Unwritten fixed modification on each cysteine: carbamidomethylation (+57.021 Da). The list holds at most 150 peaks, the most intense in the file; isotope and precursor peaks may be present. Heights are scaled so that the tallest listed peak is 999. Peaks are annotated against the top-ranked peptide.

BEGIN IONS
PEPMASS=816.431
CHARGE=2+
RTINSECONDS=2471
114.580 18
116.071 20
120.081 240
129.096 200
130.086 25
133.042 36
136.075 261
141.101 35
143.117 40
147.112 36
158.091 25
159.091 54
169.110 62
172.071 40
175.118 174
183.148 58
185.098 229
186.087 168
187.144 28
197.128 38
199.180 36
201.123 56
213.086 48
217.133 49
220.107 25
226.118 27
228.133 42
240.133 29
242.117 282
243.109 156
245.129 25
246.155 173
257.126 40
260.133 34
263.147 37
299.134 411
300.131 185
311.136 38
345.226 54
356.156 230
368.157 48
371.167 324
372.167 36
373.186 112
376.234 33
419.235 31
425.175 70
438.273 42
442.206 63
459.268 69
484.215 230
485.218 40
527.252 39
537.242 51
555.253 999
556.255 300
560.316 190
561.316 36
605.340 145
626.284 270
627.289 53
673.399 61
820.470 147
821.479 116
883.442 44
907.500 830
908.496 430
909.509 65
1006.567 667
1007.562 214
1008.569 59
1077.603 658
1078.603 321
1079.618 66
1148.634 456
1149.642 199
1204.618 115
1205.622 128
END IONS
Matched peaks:
120.081 imm. F
158.091 y1-NH3
172.071 internal GGG
175.118 y1
186.087 internal GQ
243.109 internal GGQ
246.155 y2
257.126 internal GQA
299.134 b4
300.131 internal GGGQ
345.226 y3
356.156 b5
459.268 y4
484.215 b6
485.218 b6 13C
537.242 b7-H2O
555.253 b7
556.255 b7 13C
560.316 y5
561.316 y5 13C
626.284 b8
627.289 b8 13C
673.399 y6
820.470 y7
821.479 y7 13C
907.500 y8
908.496 y8 13C
1006.567 y9
1007.562 y9 13C
1008.569 y9 13C2
1077.603 y10
1078.603 y10 13C
1148.634 y11
1149.642 y11 13C
Match: [Acetyl]-AAGGGQAAVSFLTNVAR (confidence 0.99)
Elemental formula: C70H114N22O23
Intensity explained: 72%
Measured neutral mass: 1630.847 Da
Residues the ladder does not order: A1-G4

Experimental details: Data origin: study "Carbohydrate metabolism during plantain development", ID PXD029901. The sample derives from Musa AAB Group. Recorded for this sample: material: fruit pulp; extract: phenol extraction, ammonium acetate precipitation, tryptic digest. Proteins were cut into peptides with trypsin. Analysis was carried out on Q Exactive.